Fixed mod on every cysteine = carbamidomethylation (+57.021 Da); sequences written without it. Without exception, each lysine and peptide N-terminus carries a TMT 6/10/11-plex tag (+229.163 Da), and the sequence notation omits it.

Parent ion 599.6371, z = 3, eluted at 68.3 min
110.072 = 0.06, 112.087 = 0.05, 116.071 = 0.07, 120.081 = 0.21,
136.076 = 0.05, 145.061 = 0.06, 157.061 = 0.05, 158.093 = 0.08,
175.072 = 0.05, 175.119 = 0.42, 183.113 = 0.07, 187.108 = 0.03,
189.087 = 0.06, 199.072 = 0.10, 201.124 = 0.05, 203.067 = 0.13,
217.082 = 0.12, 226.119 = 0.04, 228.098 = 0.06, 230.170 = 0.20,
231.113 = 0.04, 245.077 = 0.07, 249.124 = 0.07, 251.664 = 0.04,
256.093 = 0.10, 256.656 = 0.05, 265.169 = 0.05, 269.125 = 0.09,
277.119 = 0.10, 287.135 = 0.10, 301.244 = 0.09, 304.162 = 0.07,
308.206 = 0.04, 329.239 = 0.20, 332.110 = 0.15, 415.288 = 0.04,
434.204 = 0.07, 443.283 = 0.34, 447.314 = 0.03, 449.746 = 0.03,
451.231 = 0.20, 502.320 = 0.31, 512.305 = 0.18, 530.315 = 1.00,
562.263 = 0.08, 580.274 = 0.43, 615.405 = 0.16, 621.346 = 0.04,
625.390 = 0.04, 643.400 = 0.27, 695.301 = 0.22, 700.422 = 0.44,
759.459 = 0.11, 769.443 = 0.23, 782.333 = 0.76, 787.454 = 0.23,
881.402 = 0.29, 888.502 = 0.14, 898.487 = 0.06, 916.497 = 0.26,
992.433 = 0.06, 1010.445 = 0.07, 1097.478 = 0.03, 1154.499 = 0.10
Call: VNSLGSEVSDEFER [90%]
Elemental formula: C73[13C]4H122N19[15N]O29; Mass error: +5.8 ppm; Bonds covered: 13 of 13; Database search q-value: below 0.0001; Protein: Trifunctional enzyme subunit alpha, mitochondrial (Mtpalpha, Q9V397); Taxon: Drosophila melanogaster; Observed mass: 1795.889 Da; Residues the ladder does not order: none
Marked peaks: 112.087 = imm(R-17); 120.081 = imm(F); 145.061 = internal-GS; 158.093 = y1-17; 175.072 = internal-SD-28; 175.119 = y1; 183.113 = internal-SL-18; 187.108 = internal-VS; 189.087 = internal-SE-28; 199.072 = internal-SE-18; 201.124 = internal-SL; 203.067 = internal-SD; 217.082 = internal-SE; 226.119 = y3^2+; 230.170 = whole tag; 245.077 = internal-DE; 249.124 = internal-EF-28; 277.119 = internal-EF; 287.135 = y2-17; 301.244 = a1; 304.162 = y2; 329.239 = b1; 332.110 = internal-SDE; 415.288 = a2; 434.204 = y3-17; 443.283 = b2; 451.231 = y3; 502.320 = a3; 512.305 = b3-18; 530.315 = b3; 562.263 = y4-18; 580.274 = y4; 615.405 = a4; 625.390 = b4-18; 643.400 = b4; 695.301 = y5; 700.422 = b5; 759.459 = a6; 769.443 = b6-18; 782.333 = y6; 787.454 = b6; 881.402 = y7; 888.502 = a7; 898.487 = b7-18; 916.497 = b7; 992.433 = y8-18; 1010.445 = y8; 1097.478 = y9; 1154.499 = y10

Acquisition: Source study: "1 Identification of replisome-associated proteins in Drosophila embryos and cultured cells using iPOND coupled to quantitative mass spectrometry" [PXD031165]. Taxon: Drosophila melanogaster. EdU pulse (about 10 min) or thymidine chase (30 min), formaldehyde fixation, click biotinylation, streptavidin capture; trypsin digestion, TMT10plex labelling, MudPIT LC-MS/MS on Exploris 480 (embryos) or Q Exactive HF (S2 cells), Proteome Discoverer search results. Sample conditions: extract: iPOND streptavidin pull-down of EdU-labelled nascent chromatin; multiplexed conditions: EdU pulse and thymidine chase replicates. Protease used: trypsin. The method of fragmentation was HCD.